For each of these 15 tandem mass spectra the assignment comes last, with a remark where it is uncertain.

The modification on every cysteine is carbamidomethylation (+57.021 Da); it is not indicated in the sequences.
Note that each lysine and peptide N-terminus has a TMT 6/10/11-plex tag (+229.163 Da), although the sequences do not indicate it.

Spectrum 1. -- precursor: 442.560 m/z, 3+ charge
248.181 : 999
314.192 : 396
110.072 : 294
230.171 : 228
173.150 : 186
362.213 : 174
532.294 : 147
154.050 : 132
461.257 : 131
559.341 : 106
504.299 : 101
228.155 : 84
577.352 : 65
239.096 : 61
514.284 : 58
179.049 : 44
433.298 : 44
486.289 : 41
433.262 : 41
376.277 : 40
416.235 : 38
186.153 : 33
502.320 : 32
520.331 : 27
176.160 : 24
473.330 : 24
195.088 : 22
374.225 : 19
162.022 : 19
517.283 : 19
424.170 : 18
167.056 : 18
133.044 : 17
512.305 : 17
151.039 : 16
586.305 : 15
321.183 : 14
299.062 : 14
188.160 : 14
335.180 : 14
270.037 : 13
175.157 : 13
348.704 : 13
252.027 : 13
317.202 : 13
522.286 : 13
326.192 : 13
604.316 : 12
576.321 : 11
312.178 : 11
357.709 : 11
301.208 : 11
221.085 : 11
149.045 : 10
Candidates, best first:
#1 SGSAHGS[Phospho]GK 98%
Modified residues: phosphorylation on S7; Explained intensity: 32%; Bond coverage: 7 of 8
Annotation: 110.072: imm. H, 230.171: whole tag, 317.202: b1+, 335.180: b5++, 348.704: y5-H3PO4++, 374.225: b2+, 376.277: y1+, 433.262: a3+, 433.298: y2+, 461.257: b3+, 502.320: y3-H3PO4+, 504.299: a4+, 514.284: b4-H2O+, 532.294: b4+, 559.341: y4-H3PO4+

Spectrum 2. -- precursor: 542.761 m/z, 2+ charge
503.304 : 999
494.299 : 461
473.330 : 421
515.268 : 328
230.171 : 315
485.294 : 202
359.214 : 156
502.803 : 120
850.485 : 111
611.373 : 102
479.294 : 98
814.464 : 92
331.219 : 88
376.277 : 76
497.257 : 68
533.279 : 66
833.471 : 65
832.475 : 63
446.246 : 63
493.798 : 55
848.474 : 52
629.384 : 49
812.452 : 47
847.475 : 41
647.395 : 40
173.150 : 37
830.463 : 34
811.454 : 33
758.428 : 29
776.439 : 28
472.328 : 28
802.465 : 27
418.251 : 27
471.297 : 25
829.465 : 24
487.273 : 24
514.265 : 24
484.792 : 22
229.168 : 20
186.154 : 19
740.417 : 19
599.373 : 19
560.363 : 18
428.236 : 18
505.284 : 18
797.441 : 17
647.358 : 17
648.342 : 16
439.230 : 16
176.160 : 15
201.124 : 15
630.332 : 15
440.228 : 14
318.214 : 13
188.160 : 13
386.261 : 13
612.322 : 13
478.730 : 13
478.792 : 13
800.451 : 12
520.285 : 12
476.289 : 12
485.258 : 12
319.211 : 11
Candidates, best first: unknown

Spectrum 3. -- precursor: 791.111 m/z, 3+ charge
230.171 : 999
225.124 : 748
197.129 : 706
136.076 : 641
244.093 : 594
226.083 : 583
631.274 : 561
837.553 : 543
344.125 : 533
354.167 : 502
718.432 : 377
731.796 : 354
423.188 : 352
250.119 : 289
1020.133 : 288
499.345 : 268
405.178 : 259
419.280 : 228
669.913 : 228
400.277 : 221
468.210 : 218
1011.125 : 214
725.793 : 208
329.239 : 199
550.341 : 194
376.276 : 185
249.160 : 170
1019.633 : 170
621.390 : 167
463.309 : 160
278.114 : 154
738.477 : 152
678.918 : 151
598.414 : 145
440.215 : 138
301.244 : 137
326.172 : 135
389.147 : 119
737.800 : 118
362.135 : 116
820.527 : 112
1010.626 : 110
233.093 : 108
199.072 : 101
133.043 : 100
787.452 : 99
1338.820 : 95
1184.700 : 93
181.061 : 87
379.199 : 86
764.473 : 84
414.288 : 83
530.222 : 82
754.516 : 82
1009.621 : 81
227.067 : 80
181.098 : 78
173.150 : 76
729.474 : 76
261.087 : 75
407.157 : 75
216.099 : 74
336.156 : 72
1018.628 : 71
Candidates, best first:
#1 VAVVRT[Phospho]PPKS[Phospho]PSASK 98%
Modified residues: phosphorylation on T6 and phosphorylation on S10; Explained intensity: 27%; Bond coverage: 8 of 14
Annotation: 230.171: whole tag, 301.244: a1+, 329.239: b1+, 376.276: y1+, 400.277: b2+, 419.280: b6-H3PO4++, 463.309: y2+, 499.345: b3+, 598.414: b4+, 669.913: y9-H3PO4++, 718.432: y5+, 754.516: b5+, 787.452: y6-H3PO4+, 837.553: b6-H3PO4+, 1338.820: y9-H3PO4+

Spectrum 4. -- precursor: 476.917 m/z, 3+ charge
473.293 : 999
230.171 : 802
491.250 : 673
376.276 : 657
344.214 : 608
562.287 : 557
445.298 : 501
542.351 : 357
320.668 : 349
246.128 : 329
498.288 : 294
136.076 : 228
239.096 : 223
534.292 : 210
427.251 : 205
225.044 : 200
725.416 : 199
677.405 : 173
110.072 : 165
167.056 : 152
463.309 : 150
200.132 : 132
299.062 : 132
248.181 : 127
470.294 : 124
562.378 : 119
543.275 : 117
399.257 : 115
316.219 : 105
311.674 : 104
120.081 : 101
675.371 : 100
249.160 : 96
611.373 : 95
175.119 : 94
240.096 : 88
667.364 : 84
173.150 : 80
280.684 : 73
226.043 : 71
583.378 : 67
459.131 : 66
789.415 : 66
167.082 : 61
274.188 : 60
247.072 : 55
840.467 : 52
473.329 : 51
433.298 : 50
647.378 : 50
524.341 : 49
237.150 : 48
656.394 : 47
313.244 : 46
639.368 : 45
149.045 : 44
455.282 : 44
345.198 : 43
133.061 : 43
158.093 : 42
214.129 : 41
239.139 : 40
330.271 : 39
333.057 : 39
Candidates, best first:
#1 NES[Phospho]INVSK 60%
#2 PFEWPS[Phospho]K 15%
#3 NESINVS[Phospho]K 10%
Annotation for the first candidate: 230.171: whole tag, 316.219: a1+, 344.214: b1+, 376.276: y1+, 445.298: y2-H2O+, 463.309: y2+, 543.275: y7++, 562.378: y3+

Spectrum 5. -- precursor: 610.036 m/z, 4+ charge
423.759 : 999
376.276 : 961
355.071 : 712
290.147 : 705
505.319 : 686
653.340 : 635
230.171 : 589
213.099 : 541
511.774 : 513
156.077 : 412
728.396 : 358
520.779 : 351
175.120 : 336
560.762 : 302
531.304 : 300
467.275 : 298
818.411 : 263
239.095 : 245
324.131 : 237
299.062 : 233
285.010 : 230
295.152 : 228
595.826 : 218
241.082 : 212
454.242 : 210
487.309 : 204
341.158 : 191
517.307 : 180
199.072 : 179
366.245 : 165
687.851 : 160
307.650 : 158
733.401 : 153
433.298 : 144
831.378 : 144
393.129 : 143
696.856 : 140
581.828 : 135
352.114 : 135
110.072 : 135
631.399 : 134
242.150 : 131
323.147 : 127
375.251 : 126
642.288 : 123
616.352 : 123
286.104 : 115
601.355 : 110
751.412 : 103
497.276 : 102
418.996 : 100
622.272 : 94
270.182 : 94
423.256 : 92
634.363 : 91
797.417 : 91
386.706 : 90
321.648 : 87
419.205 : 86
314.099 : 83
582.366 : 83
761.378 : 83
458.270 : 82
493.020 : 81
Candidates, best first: no confident match

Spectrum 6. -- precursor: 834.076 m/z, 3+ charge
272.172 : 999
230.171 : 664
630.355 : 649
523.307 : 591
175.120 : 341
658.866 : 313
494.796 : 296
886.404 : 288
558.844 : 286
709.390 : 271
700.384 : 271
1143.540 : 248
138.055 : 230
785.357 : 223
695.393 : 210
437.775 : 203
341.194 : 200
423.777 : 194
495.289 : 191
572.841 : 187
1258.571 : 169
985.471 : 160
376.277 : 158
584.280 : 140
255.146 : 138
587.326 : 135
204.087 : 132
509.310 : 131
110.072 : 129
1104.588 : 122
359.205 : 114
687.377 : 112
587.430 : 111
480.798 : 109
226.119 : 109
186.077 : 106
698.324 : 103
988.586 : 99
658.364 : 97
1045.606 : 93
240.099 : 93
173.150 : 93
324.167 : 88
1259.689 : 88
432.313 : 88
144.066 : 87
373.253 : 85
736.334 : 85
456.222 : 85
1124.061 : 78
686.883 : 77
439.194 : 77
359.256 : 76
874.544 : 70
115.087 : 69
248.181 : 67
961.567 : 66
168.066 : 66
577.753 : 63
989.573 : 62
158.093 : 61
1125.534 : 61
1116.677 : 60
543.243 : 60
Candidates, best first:
#1 KGTENGVN[Deamidated]GTVTSNGADS[Phospho]PR 99%
Modified residues: deamidation on N8 and phosphorylation on S18; Explained intensity: 64%; Bond coverage: 11 of 19
Annotation: 158.093: y1-NH3+, 175.120: y1+, 230.171: whole tag, 255.146: y2-NH3+, 272.172: y2+, 341.194: y3-H3PO4+, 373.253: b3++, 437.775: b4++, 456.222: y4-H3PO4+, 494.796: b5++, 523.307: b6++, 572.841: b7++, 584.280: y6-H3PO4+, 587.430: b1+, 630.355: b8++, 658.866: b9++, 698.324: y7-H3PO4+, 700.384: b10-H2O++, 709.390: b10++, 785.357: y8-H3PO4+, 874.544: b4+, 886.404: y9-H3PO4+, 985.471: y10-H3PO4+, 988.586: b5+, 989.573: b5+ M+1, 1045.606: b6+, 1143.540: y12-H3PO4+, 1258.571: y13-H3PO4+

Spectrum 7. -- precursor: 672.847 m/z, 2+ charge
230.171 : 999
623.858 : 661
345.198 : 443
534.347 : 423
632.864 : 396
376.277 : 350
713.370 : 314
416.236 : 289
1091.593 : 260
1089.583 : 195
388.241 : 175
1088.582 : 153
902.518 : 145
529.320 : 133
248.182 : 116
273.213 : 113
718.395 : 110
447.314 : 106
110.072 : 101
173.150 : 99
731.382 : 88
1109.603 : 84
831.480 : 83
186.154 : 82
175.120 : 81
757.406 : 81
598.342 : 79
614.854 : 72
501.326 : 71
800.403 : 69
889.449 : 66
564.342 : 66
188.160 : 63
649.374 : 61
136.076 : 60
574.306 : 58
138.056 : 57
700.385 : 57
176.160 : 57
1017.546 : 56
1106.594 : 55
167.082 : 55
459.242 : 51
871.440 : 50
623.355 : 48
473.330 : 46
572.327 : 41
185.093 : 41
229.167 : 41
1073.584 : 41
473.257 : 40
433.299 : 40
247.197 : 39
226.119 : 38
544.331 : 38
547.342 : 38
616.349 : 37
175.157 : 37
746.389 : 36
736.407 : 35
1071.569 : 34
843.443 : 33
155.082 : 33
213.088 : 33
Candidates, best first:
#1 DALS[Phospho]DSAK 98%
Modified residues: phosphorylation on S4; Explained intensity: 57%; Bond coverage: 7 of 7
Annotation: 230.171: whole tag, 345.198: b1+, 376.277: y1+, 388.241: a2+, 416.236: b2+, 447.314: y2+, 501.326: a3+, 529.320: b3+, 534.347: y3+, 598.342: b4-H3PO4+, 623.858: parent-H3PO4++, 649.374: y4+, 713.370: b5-H3PO4+, 718.395: y5-H3PO4+, 800.403: b6-H3PO4+, 831.480: y6-H3PO4+, 871.440: b7-H3PO4+, 902.518: y7-H3PO4+

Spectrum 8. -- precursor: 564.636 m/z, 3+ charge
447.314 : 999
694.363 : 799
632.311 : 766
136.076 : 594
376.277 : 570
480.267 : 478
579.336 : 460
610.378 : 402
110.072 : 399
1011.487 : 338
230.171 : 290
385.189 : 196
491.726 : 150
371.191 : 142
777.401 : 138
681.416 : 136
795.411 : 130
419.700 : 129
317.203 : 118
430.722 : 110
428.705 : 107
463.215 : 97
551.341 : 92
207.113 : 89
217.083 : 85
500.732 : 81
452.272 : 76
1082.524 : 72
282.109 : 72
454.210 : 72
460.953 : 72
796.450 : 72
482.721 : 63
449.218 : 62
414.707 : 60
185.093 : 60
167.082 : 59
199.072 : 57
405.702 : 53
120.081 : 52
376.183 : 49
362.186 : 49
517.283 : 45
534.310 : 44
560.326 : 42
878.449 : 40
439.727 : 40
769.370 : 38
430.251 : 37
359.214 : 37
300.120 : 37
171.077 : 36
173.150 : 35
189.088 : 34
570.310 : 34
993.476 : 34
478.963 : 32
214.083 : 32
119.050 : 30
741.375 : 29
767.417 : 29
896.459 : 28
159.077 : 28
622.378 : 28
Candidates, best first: no peptide assigned

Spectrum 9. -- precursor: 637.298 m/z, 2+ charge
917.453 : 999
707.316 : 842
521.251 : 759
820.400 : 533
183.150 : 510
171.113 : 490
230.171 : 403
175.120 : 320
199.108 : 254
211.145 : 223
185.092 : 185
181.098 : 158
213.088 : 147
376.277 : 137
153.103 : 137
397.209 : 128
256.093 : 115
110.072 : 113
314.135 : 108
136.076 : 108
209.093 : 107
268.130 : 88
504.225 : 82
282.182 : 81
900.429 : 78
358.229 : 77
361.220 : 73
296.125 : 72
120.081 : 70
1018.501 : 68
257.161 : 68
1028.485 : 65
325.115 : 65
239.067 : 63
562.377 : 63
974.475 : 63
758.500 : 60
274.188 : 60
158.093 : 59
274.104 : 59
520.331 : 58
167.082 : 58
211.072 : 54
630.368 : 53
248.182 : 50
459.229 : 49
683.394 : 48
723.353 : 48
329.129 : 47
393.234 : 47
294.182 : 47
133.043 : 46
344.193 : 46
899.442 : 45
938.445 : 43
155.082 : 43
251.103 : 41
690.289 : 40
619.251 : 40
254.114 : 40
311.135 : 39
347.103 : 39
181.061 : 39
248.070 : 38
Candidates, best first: unassigned

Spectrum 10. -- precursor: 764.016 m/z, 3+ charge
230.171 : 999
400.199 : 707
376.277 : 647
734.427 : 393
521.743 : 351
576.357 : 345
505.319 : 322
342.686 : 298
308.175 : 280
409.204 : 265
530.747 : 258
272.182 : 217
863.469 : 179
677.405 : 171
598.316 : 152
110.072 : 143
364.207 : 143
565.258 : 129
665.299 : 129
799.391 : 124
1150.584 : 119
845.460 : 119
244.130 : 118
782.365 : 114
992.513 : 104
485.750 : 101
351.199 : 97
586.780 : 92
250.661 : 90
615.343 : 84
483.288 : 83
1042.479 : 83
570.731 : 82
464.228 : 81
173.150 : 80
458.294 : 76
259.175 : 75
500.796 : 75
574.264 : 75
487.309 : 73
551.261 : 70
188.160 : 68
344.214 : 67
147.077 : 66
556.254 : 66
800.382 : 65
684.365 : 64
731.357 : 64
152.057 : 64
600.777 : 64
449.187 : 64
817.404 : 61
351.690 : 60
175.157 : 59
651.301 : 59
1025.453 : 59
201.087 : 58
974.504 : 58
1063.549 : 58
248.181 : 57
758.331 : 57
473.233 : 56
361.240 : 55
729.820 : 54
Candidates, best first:
#1 GGRDS[Phospho]DQDSAEEGTAEK 95%
Modified residues: phosphorylation on S5; Explained intensity: 71%; Bond coverage: 13 of 16
Annotation: 201.087: int AE, 230.171: whole tag, 250.661: b3++, 308.175: b4++, 342.686: b5-H3PO4++, 344.214: b2+, 376.277: y1+, 400.199: b6-H3PO4++, 449.187: b6++, 464.228: b7-H3PO4++, 483.288: b3-NH3+, 487.309: y2-H2O+, 505.319: y2+, 521.743: b8-H3PO4++, 565.258: b9-H3PO4++, 570.731: b8++, 576.357: y3+, 598.316: b4-NH3+, 600.777: b10-H3PO4++, 615.343: b4+, 665.299: b11-H3PO4++, 677.405: y4+, 684.365: b5-H3PO4+, 729.820: b12-H3PO4++, 731.357: parent-H3PO4+++, 734.427: y5+, 799.391: b6-H3PO4+, 800.382: b6-H3PO4+ M+1, 845.460: y6-H2O+, 863.469: y6+, 974.504: y7-H2O+, 992.513: y7+, 1042.479: b8-H3PO4+, 1063.549: y8+, 1150.584: y9+

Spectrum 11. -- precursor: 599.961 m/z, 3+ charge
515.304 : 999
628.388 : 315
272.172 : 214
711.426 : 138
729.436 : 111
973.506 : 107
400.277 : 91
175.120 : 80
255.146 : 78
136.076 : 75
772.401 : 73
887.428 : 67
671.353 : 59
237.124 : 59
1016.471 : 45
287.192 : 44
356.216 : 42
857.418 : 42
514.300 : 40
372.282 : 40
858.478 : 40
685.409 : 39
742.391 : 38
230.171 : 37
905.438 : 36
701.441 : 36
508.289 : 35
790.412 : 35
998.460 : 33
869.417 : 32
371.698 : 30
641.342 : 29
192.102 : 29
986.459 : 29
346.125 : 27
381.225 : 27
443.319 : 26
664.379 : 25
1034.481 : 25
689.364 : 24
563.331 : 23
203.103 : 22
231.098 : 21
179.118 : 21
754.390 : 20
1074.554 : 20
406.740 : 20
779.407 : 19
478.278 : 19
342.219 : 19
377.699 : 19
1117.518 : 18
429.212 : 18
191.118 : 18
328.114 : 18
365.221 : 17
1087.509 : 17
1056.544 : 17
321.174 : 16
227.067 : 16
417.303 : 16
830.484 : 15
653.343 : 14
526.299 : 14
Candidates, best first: no confident match

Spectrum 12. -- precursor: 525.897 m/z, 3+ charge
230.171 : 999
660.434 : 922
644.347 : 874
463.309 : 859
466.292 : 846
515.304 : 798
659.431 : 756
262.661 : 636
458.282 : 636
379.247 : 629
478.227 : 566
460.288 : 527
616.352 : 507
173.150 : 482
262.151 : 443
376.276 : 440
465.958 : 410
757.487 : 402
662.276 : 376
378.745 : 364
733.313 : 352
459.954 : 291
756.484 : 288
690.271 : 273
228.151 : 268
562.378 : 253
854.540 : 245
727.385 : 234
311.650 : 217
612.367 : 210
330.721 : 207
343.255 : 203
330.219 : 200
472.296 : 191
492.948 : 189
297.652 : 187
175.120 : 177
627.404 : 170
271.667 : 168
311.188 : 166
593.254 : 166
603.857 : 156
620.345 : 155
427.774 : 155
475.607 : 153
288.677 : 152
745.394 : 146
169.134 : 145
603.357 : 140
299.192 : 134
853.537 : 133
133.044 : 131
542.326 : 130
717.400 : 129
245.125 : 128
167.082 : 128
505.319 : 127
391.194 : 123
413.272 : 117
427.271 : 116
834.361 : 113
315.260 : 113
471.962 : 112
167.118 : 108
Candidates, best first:
#1 LDGETAS[Phospho]DSESR 99%
Modified residues: phosphorylation on S7; Explained intensity: 35%; Bond coverage: 10 of 11
Annotation: 175.120: y1+, 230.171: whole tag, 245.125: y2-NH3+, 262.151: y2+, 315.260: a1+, 343.255: b1+, 391.194: y3+, 458.282: b2+, 478.227: y4+, 515.304: b3+, 593.254: y5+, 616.352: a4+, 644.347: b4+, 662.276: y6-H3PO4+, 717.400: a5+, 727.385: b5-H2O+, 733.313: y7-H3PO4+, 745.394: b5+, 834.361: y8-H3PO4+

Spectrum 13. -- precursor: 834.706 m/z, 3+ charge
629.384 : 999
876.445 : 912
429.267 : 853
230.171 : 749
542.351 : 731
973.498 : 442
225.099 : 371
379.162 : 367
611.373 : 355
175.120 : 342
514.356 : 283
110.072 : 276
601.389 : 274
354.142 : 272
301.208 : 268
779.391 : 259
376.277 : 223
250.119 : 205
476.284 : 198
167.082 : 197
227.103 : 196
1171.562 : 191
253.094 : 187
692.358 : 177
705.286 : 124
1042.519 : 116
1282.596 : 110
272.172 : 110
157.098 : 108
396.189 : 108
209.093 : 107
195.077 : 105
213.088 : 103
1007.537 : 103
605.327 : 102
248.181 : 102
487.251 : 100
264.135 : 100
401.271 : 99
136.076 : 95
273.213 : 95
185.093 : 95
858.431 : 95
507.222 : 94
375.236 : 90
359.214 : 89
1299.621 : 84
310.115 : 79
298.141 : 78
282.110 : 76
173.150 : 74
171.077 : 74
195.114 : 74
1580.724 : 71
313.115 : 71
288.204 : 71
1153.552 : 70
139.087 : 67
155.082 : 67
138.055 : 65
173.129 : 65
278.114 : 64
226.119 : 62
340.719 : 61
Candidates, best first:
#1 AQLSPPS[Phospho]DQES[Phospho]PPSSETSIR 85%
#2 AQLS[Phospho]PPSDQES[Phospho]PPSSETSIR 15%
Modified residues: phosphorylation on S7 and phosphorylation on S11; Explained intensity: 66%; Bond coverage: 13 of 19
Annotation for the first candidate: 157.098: int SP-CO, 167.082: int SP-H2O, 175.120: y1+, 185.093: int SP, 195.114: int PP, 230.171: whole tag, 273.213: a1+, 288.204: y2+, 301.208: b1+, 375.236: y3+, 401.271: a2+, 429.267: b2+, 476.284: y4+, 487.251: y9++, 514.356: a3+, 542.351: b3+, 601.389: a4+, 605.327: y5+, 611.373: b4-H2O+, 629.384: b4+, 692.358: y6+, 779.391: y7+, 858.431: y8-H2O+, 876.445: y8+, 973.498: y9+, 1007.537: b8-H3PO4+, 1042.519: y10-H3PO4+, 1171.562: y11-H3PO4+, 1299.621: y12-H3PO4+

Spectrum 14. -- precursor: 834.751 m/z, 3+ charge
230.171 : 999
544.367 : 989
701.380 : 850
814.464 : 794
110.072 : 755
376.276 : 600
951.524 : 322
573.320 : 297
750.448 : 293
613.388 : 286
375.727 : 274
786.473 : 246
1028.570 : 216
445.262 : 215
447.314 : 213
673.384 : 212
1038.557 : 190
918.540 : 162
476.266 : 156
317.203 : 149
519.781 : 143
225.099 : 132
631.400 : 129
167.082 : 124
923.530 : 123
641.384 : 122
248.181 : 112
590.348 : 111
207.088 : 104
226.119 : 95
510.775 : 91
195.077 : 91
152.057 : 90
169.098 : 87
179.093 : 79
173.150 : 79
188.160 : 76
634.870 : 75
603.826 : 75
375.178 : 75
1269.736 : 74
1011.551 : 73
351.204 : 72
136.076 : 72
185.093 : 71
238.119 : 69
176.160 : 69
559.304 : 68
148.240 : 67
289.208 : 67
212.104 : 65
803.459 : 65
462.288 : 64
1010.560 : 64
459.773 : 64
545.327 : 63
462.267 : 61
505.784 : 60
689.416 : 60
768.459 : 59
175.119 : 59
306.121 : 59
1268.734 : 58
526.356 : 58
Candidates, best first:
#1 SQQQLHSPALS[Phospho]PAHS[Phospho]PAK 98%
Modified residues: phosphorylation on S11 and phosphorylation on S15; Explained intensity: 80%; Bond coverage: 11 of 17
Annotation: 110.072: imm. H, 167.082: int SP-H2O, 169.098: int PA, 185.093: int SP, 207.088: int HS-H2O, 225.099: int HS, 230.171: whole tag, 289.208: a1+, 317.203: b1+, 375.727: y5-H3PO4++, 376.276: y1+, 445.262: b2+, 447.314: y2+, 459.773: y7-H3PO4++, 476.266: b6++, 510.775: b7-H2O++, 519.781: b7++, 526.356: y3-H2O+, 544.367: y3+, 545.327: a3+, 559.304: b8-H2O++, 573.320: b3+, 603.826: b9++, 613.388: y4-H3PO4+, 673.384: a4+, 701.380: b4+, 750.448: y5-H3PO4+, 786.473: a5+, 814.464: b5+, 918.540: y7-H3PO4+, 923.530: a6+, 951.524: b6+, 1010.560: a7+, 1011.551: a7+ M+1, 1038.557: b7+

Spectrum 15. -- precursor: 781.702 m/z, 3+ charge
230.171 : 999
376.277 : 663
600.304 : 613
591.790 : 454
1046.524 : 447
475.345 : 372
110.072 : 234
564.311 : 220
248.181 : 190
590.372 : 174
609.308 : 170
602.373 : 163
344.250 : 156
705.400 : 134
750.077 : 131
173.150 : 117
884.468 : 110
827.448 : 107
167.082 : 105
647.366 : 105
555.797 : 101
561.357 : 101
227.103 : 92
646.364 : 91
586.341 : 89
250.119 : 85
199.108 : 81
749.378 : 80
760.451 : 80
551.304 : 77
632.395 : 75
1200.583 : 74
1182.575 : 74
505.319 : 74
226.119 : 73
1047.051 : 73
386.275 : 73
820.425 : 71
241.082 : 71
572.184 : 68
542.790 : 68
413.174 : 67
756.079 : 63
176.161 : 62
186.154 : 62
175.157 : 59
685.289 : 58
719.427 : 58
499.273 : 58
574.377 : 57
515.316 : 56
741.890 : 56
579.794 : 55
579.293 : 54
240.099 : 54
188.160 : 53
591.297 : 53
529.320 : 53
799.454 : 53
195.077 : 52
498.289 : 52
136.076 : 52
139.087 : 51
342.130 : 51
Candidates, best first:
#1 RES[Phospho]RQESDPEDDDVK 55%
#2 RESRQES[Phospho]DPEDDDVK 45%
Annotation for the first candidate: 230.171: whole tag, 342.130: int DPE, 376.277: y1+, 386.275: b1+, 475.345: y2+, 498.289: b2-NH3+, 499.273: b6-H3PO4++, 515.316: b2+, 542.790: b7-H3PO4++, 572.184: int PEDDD, 590.372: y3+, 600.304: b8-H3PO4++, 705.400: y4+, 820.425: y5+, 1046.524: y7+

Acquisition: Species: Mus musculus.